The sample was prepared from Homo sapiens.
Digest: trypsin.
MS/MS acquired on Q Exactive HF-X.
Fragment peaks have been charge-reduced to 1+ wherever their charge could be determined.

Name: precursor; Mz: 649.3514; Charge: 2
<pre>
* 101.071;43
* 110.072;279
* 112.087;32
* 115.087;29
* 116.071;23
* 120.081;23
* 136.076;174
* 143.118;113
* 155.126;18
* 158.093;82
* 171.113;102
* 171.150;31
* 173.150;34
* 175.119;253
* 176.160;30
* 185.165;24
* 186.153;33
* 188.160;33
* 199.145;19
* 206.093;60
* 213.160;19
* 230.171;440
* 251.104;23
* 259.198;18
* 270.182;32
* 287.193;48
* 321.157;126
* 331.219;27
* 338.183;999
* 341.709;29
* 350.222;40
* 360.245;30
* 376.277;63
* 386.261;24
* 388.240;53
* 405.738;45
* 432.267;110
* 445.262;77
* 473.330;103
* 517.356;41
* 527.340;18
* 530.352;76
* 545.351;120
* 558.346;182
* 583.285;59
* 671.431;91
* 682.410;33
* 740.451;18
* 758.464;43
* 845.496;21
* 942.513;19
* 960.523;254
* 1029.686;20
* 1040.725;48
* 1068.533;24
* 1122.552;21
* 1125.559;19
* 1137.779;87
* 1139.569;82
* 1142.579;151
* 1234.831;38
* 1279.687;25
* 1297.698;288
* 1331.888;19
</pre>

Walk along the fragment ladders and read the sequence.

The precursor ion at m/z 649.3514 carries charge 2+, so its neutral mass is 1296.688 Da.

The b-ion series, read from the N-terminus, with a start of 1.007 (one proton):
b1 287.193: +286.186 = G with the terminal +229.16
b2 388.240: +101.047 = T
b3 445.262: +57.022 = G
b4 558.346: +113.084 = L/I
b5 671.431: +113.085 = L/I
b6 758.464: +87.033 = S
b7 845.496: +87.032 = S
b8 960.523: +115.027 = D
Remainder from the last b ion to MH+ minus water: 319.16 = maybe R + Y; order not shown

From these steps alone: [TMT6plex]-GTGLLSSD<319.16>. Any L could be I.

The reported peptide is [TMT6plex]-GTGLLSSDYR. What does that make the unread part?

319.16 Da is YR, whose residues add up to 319.164.
Calculated mass 1296.688 Da; observed 1296.688 Da.

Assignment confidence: 99%
Identified fragments: 338.183 [y2], 230.171 [whole tag], 1297.698 [parent], 960.523 [b8], 175.119 [y1], 558.346 [b4], 136.076 [immonium Y], 321.157 [y2-17], 143.118 [internal GL-28], 171.113 [internal GL], 671.431 [b5], 158.093 [y1-17], 445.262 [b3], 530.352 [a4], 388.240 [b2], 287.193 [b1], 758.464 [b6], 112.087 [immonium R-17], 360.245 [a2], 845.496 [b7], 942.513 [b8-18], 259.198 [a1], 740.451 [b6-18]